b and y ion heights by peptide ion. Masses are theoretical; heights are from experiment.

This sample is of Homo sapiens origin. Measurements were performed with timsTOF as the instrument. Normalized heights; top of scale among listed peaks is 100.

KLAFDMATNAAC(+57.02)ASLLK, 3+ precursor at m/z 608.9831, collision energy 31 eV
260.197 (Intensität 32) = y2 / 313.223 (Intensität 34) = b3 /
346.194 (Intensität 63) = y6^2+ / 373.281 (Intensität 21) = y3 /
389.202 (Intensität 45) = b7^2+ / 417.231 (Intensität 58) = y8^2+ /
460.292 (Intensität 59) = b4 / 460.313 (Intensität 41) = y4 /
524.776 (Intensität 29) = y10^2+ / 531.350 (Intensität 47) = y5 /
532.266 (Intensität 48) = b10^2+ / 575.319 (Intensität 84) = b5 /
683.329 (Intensität 45) = y13^2+ / 691.381 (Intensität 100) = y6 /
706.359 (Intensität 91) = b6 / 726.834 (Intensität 57) = b14^2+ /
762.418 (Intensität 96) = y7 / 777.396 (Intensität 56) = b7 /
833.455 (Intensität 87) = y8 / 878.444 (Intensität 54) = b8 /
947.498 (Intensität 47) = y9 / 992.487 (Intensität 26) = b9 /
1048.546 (Intensität 34) = y10 / 1063.524 (Intensität 38) = b10 /
1134.561 (Intensität 27) = b11 / 1294.592 (Intensität 30) = b12

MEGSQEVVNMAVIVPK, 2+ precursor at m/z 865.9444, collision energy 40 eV
343.234 (Intensität 57) = y3 / 405.144 (Intensität 60) = b4 /
533.202 (Intensität 32) = b5 / 555.386 (Intensität 55) = y5 /
626.424 (Intensität 100) = y6 / 662.245 (Intensität 65) = b6 /
757.464 (Intensität 35) = y7 / 761.313 (Intensität 32) = b7 /
860.382 (Intensität 38) = b8 / 871.507 (Intensität 38) = y8 /
970.575 (Intensität 29) = y9 / 974.425 (Intensität 18) = b9 /
1069.644 (Intensität 57) = y10 / 1176.502 (Intensität 26) = b11 /
1198.686 (Intensität 33) = y11 / 1275.571 (Intensität 35) = b12 /
1326.745 (Intensität 66) = y12 / 1388.655 (Intensität 38) = b13

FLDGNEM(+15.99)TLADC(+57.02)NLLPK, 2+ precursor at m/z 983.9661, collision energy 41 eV
244.166 (Intensität 99) = y2 / 357.250 (Intensität 65) = y3 /
470.334 (Intensität 80) = y4 / 547.251 (Intensität 60) = b5 /
584.377 (Intensität 68) = y5 / 676.294 (Intensität 63) = b6 /
744.407 (Intensität 47) = y6 / 823.329 (Intensität 82) = b7 /
859.434 (Intensität 100) = y7 / 924.377 (Intensität 36) = b8 /
930.471 (Intensität 85) = y8 / 1043.555 (Intensität 38) = y9 /
1108.498 (Intensität 42) = b10 / 1144.603 (Intensität 75) = y10 /
1223.525 (Intensität 41) = b11 / 1291.638 (Intensität 30) = y11 /
1610.682 (Intensität 64) = b14

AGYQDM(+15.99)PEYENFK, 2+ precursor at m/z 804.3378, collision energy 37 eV
535.215 (Intensität 100) = b5 / 682.250 (Intensität 60) = b6 /
700.330 (Intensität 48) = y5 / 908.345 (Intensität 50) = b8 /
926.425 (Intensität 53) = y7 / 1188.488 (Intensität 55) = y9 /
1316.546 (Intensität 34) = y10 / 1461.563 (Intensität 33) = b12

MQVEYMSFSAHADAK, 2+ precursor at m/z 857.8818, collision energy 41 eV
260.106 (Intensität 72) = b2 / 359.175 (Intensität 72) = b3 /
404.214 (Intensität 67) = y4 / 612.310 (Intensität 27) = y6 /
782.321 (Intensität 39) = b6 / 846.410 (Intensität 43) = y8 /
933.442 (Intensität 100) = y9 / 1016.422 (Intensität 31) = b8 /
1064.483 (Intensität 85) = y10 / 1227.546 (Intensität 65) = y11 /
1382.587 (Intensität 33) = b12

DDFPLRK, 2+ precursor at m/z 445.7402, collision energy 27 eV
416.298 (Intensität 16) = y3 / 513.351 (Intensität 100) = y4 /
660.419 (Intensität 28) = y5 / 744.367 (Intensität 13) = b6 /
775.446 (Intensität 8) = y6

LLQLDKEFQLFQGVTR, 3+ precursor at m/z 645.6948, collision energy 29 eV
227.175 (Intensität 29) = b2 / 354.195 (Intensität 100) = y6^2+ /
355.234 (Intensität 78) = b3 / 375.235 (Intensität 35) = y3 /
432.257 (Intensität 53) = y4 / 468.318 (Intensität 30) = b4 /
494.279 (Intensität 92) = b8^2+ / 558.308 (Intensität 79) = b9^2+ /
560.315 (Intensität 59) = y5 / 614.850 (Intensität 53) = b10^2+ /
676.870 (Intensität 82) = y11^2+ / 688.385 (Intensität 69) = b11^2+ /
707.383 (Intensität 50) = y6 / 734.383 (Intensität 61) = y12^2+ /
780.925 (Intensität 88) = b13^2+ / 790.925 (Intensität 80) = y13^2+ /
820.468 (Intensität 55) = y7 / 840.483 (Intensität 56) = b7 /
854.954 (Intensität 70) = y14^2+ / 911.497 (Intensität 46) = y15^2+ /
1095.595 (Intensität 29) = y9 / 1115.609 (Intensität 36) = b9 /
1224.637 (Intensität 21) = y10 / 1228.694 (Intensität 46) = b10

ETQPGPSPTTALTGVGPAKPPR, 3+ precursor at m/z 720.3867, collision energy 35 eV
359.156 (Intensität 33) = b3 / 361.719 (Intensität 19) = y7^2+ /
369.224 (Intensität 10) = y3 / 497.319 (Intensität 11) = y4 /
546.830 (Intensität 10) = y11^2+ / 632.872 (Intensität 15) = y13^2+ /
665.409 (Intensität 13) = y6 / 683.396 (Intensität 16) = y14^2+ /
697.315 (Intensität 4) = b7 / 722.431 (Intensität 10) = y7 /
731.922 (Intensität 33) = y15^2+ / 775.438 (Intensität 21) = y16^2+ /
821.499 (Intensität 18) = y8 / 823.965 (Intensität 15) = y17^2+ /
852.476 (Intensität 18) = y18^2+ / 878.521 (Intensität 16) = y9 /
901.002 (Intensität 100) = y19^2+ / 944.494 (Intensität 6) = b20^2+ /
965.031 (Intensität 8) = y20^2+ / 979.568 (Intensität 9) = y10 /
1092.652 (Intensität 10) = y11 / 1462.838 (Intensität 10) = y15

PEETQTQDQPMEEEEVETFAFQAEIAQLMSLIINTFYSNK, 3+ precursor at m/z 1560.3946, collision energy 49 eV
348.188 (Intensität 29) = y3 / 511.251 (Intensität 39) = y4 /
585.251 (Intensität 75) = b5 / 658.320 (Intensität 42) = y5 /
873.410 (Intensität 98) = y7 / 986.494 (Intensität 66) = y8 /
1057.443 (Intensität 71) = b9 / 1092.572 (Intensität 100) = y19^2+ /
1099.578 (Intensität 50) = y9 / 1201.625 (Intensität 43) = y21^2+ /
1430.735 (Intensität 45) = y12

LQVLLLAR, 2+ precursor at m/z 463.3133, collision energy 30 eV
242.150 (Intensität 7) = b2 / 246.156 (Intensität 6) = y2 /
341.218 (Intensität 4) = b3 / 359.240 (Intensität 9) = y3 /
454.302 (Intensität 5) = b4 / 472.324 (Intensität 17) = y4 /
585.408 (Intensität 39) = y5 / 680.471 (Intensität 8) = b6 /
684.477 (Intensität 100) = y6 / 812.535 (Intensität 8) = y7

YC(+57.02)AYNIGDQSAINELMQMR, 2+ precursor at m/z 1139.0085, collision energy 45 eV
306.159 (Intensität 54) = y2 / 324.101 (Intensität 31) = b2 /
395.138 (Intensität 46) = b3 / 434.218 (Intensität 84) = y3 /
558.202 (Intensität 75) = b4 / 565.258 (Intensität 62) = y4 /
672.245 (Intensität 92) = b5 / 678.343 (Intensität 80) = y5 /
785.329 (Intensität 100) = b6 / 807.385 (Intensität 61) = y6 /
842.350 (Intensität 41) = b7 / 921.428 (Intensität 58) = y7 /
957.377 (Intensität 84) = b8 / 1034.512 (Intensität 36) = y8 /
1085.436 (Intensität 33) = b9 / 1105.549 (Intensität 32) = y9 /
1172.468 (Intensität 16) = b10 / 1192.581 (Intensität 47) = y10 /
1243.505 (Intensität 19) = b11 / 1320.640 (Intensität 22) = y11 /
1356.589 (Intensität 20) = b12 / 1435.667 (Intensität 30) = y12 /
1470.632 (Intensität 21) = b13 / 1492.688 (Intensität 40) = y13 /
1599.674 (Intensität 21) = b14 / 1605.772 (Intensität 17) = y14

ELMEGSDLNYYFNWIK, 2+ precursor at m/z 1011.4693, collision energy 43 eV
243.134 (Intensität 41) = b2 / 260.197 (Intensität 100) = y2 /
374.174 (Intensität 23) = b3 / 446.276 (Intensität 77) = y3 /
503.217 (Intensität 46) = b4 / 560.319 (Intensität 50) = y4 /
647.271 (Intensität 67) = b6 / 707.388 (Intensität 45) = y5 /
762.297 (Intensität 30) = b7 / 870.451 (Intensität 83) = y6 /
875.382 (Intensität 45) = b8 / 989.424 (Intensität 34) = b9 /
1033.514 (Intensität 37) = y7 / 1147.557 (Intensität 30) = y8 /
1152.488 (Intensität 61) = b10 / 1260.641 (Intensität 25) = y9 /
1375.668 (Intensität 61) = y10 / 1462.620 (Intensität 28) = b12 /
1462.700 (Intensität 30) = y11 / 1519.722 (Intensität 54) = y12

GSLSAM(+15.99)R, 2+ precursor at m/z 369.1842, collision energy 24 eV
322.154 (Intensität 100) = y2 / 345.177 (Intensität 78) = b4 /
393.191 (Intensität 82) = y3 / 416.214 (Intensität 85) = b5 /
480.223 (Intensität 90) = y4 / 593.308 (Intensität 58) = y5

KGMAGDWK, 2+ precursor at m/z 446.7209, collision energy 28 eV
317.164 (Intensität 17) = b3 / 333.192 (Intensität 56) = y2 /
388.201 (Intensität 6) = b4 / 445.223 (Intensität 14) = b5 /
448.219 (Intensität 30) = y3 / 505.241 (Intensität 22) = y4 /
560.250 (Intensität 50) = b6 / 576.278 (Intensität 50) = y5 /
707.318 (Intensität 26) = y6 / 746.329 (Intensität 18) = b7 /
764.340 (Intensität 100) = y7